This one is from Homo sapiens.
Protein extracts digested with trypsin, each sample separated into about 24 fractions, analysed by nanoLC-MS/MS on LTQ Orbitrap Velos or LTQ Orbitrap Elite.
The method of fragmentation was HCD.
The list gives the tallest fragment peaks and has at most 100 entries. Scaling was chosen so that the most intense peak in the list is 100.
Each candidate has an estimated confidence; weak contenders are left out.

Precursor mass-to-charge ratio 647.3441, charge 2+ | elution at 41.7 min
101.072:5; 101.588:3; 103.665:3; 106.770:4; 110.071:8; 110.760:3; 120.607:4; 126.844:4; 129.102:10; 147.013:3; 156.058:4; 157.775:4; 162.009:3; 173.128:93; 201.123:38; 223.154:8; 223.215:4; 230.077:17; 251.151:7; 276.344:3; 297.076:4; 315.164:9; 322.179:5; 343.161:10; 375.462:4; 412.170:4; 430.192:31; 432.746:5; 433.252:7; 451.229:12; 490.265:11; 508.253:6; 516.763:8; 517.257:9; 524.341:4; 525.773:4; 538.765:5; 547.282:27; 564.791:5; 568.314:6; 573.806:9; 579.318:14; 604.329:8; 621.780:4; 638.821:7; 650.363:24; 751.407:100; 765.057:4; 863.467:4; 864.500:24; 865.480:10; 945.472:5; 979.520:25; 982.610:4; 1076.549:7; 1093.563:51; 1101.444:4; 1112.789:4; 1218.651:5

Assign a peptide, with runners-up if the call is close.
{"SLNDITAKERF": "near certain"}

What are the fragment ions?
173.128 is a2, 201.123 is b2, 230.077 is int. ND, 315.164 is b3, 343.161 is int. LND, 430.192 is b4, 432.746 is y7^2+, 451.229 is y3, 490.265 is y8^2+, 538.765 is y9-NH3^2+, 547.282 is y9^2+, 579.318 is y4, 638.821 is parent-NH3^2+, 650.363 is y5, 751.407 is y6, 864.500 is y7, 979.520 is y8, 1076.549 is y9-NH3, 1093.563 is y9

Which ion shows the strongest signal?
The peak at m/z 751.407 is y6: the last 6 residues (TAKERF), charge 1+.